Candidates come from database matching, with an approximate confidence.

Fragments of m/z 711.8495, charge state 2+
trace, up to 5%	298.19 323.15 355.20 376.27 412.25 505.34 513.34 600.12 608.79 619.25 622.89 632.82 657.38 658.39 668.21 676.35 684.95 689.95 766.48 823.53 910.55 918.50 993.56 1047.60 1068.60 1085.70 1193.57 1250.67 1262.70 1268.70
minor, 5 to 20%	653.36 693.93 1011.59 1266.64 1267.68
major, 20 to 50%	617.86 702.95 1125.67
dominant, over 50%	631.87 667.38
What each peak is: 298.19 is y(3) +HAA, 355.20 is y(4) +G, 412.25 is y(5) +G, 513.34 is y(6) +T, 657.38 is y(8) +GS, 918.50 is y(11) +GGF, 1047.60 is y(12) +E, 376.27 is b(1) +(+304.21)-A, 505.34 is b(2) +E, 766.48 is b(5) +GGF, 823.53 is b(6) +G, 910.55 is b(7) +S, 1011.59 is b(8) +T, 1068.60 is b(9) +G, 1125.67 is b(10) +G, 1262.70 is b(11) +H, 631.87 is b(11)++, 667.38 is b(12)++ +A, 993.56 is b(8)-H2O, 702.95 is precursor-H2O++
Peptide matches:
* (+304.21)-AEGGFGSTGGHAA | 0.99
Mods: a TMTpro tag on the N-terminus
Elemental formula: C54[13C]7H92N16[15N]2O21
Theoretical neutral mass: 1421.6860 Da
Explained intensity: 73%
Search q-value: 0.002
Protein match: Deoxyuridine 5'-triphosphate nucleotidohydrolase (dut, A0A5P2DPI3)
Residues: 145-157
Organism: Streptomyces venezuelae
Precursor neutral mass: 1421.684 Da
Order taken from the database: G3-F5

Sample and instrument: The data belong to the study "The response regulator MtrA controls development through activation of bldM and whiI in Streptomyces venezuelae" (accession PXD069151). Species of origin: Streptomyces venezuelae. Recorded for this sample: strain: NRRL B-65442; material: mycelium from agar colonies; time: 5 days; mixed channels: wild type and mtrA deletion, each on MYM agar and R2YE agar; genome: NZ_CP018074.1. The proteins underwent trypsin digestion. Spectra from Orbitrap Eclipse, fragmentation method CID. Expect fragment mass errors of up to 0.5 m/z.